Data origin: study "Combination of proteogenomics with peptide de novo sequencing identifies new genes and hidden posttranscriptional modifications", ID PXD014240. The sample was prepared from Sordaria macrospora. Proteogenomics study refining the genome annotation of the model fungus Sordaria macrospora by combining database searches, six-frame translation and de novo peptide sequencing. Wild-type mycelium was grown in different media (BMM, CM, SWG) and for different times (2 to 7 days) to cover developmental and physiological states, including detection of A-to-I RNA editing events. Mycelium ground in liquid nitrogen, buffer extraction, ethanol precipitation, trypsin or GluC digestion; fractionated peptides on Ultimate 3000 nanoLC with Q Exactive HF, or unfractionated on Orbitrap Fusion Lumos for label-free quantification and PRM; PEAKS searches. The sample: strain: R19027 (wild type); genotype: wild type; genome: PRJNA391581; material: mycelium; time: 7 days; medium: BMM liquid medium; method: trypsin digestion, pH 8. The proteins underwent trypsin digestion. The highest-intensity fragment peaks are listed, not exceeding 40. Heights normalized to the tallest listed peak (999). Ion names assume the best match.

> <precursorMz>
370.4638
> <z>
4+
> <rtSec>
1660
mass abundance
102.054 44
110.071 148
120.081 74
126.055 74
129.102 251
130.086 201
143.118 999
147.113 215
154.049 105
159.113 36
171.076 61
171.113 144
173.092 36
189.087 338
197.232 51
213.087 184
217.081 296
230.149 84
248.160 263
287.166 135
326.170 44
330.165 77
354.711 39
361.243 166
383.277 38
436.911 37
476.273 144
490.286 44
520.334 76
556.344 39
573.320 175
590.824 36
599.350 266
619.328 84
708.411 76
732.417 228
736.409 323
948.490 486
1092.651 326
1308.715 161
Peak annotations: y1 +K 147.113, y2 +T 248.160, y3 +I 361.243, y4 +D 476.273, y5 +P 573.320, y5^2+ 287.166, y8^2+ +LRH 490.286, y9 +I 1092.651, y11 +SE 1308.715, y11^3+ 436.911, b2 +AV 171.113, y1-H2O 129.102, y1-NH3 130.086, a2 143.118, a3 230.149, internal SE-CO 189.087, internal PD 213.087, internal SE 217.081, internal PDI 326.170, internal SEI 330.165, internal ILR 383.277, internal ILRH 520.334, imm(E) 102.054, imm(H) 110.071
Candidates: {"AVSEILRHPDITK": 0.99}
Modifications: none | Calculated mass: 1477.8253 Da | Precursor mass error: +0.6 ppm | Share of listed intensity explained: 70% | Backbone bonds with an ion: 8 of 12 | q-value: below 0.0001 | From protein: NmrA-like domain-containing protein (SMACR_07474, A0A8S8ZJ84) | Location: 193-205 | Species: Sordaria macrospora | Observed mass: 1477.826 Da | Order not shown by the fragments: A1-V2, S3-E4, L6-H8